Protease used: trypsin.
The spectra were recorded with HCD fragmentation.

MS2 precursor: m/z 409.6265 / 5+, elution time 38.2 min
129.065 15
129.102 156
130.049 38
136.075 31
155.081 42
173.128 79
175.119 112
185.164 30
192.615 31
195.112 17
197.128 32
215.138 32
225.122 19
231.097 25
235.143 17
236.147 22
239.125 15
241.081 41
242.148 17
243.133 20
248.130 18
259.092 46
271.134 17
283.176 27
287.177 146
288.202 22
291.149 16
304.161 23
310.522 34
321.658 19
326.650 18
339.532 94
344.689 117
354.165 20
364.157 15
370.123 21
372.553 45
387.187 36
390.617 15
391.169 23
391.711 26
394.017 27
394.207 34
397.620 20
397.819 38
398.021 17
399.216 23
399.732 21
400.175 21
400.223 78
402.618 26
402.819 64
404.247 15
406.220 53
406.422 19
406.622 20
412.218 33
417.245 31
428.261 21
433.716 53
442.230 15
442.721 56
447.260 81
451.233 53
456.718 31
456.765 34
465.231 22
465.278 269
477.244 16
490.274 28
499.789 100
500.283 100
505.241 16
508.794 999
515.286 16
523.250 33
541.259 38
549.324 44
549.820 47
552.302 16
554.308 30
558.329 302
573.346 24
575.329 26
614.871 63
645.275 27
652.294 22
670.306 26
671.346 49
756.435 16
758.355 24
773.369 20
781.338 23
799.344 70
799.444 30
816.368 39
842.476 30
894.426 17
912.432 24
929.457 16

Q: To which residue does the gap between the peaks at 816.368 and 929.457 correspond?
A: Subtraction gives 113.089, which matches the residue mass of leucine or isoleucine (L/I) (113.084).

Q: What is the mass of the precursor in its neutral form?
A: 2043.096 Da, found by subtracting 1.00728 from the m/z and multiplying the difference by 5.

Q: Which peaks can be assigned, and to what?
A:
175.119 → y1
304.161 → y2
417.245 → y3
573.346 → y4
287.177 → y4^2
344.689 → y5^2
465.278 → y7^2
310.522 → y7^3
508.794 → y8^2
339.532 → y8^3
558.329 → y9^2
372.553 → y9^3
614.871 → y10^2
816.368 → b6
929.457 → b7
465.231 → b7^2
671.346 → y5-NH3
799.444 → y6-NH3
399.732 → y6-H2O^2
456.765 → y7-NH3^2
499.789 → y8-H2O^2
500.283 → y8-NH3^2
549.324 → y9-H2O^2
549.820 → y9-NH3^2
283.176 → b2-NH3
412.218 → b3-NH3
541.259 → b4-NH3
271.134 → b4-NH3^2
670.306 → b5-NH3
799.344 → b6-NH3
400.175 → b6-NH3^2
912.432 → b7-NH3
456.718 → b7-NH3^2
406.220 → precursor-NH3^5
215.138 → int(EL-CO)
225.122 → int(EL-H2O)
231.097 → int(EE-CO)
241.081 → int(EE-H2O)
243.133 → int(EL)
259.092 → int(EE)
387.187 → int(KEE)
406.422 → precursor-NH3^5+i
406.622 → precursor-NH3^5+2i

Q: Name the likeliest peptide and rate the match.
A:
- (carb)-KKEEEELVSLKDRIER [0.99]

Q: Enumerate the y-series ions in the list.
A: y1, y2, y3, y4, y5, y7, y8, y9 and y10.

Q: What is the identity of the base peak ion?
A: m/z 508.794, ion y8^2, the last 8 residues (SLKDRIER), charge 2+.

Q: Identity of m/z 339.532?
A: m/z 339.532 corresponds to y8^3, i.e. the last 8 residues (SLKDRIER), charge 3+.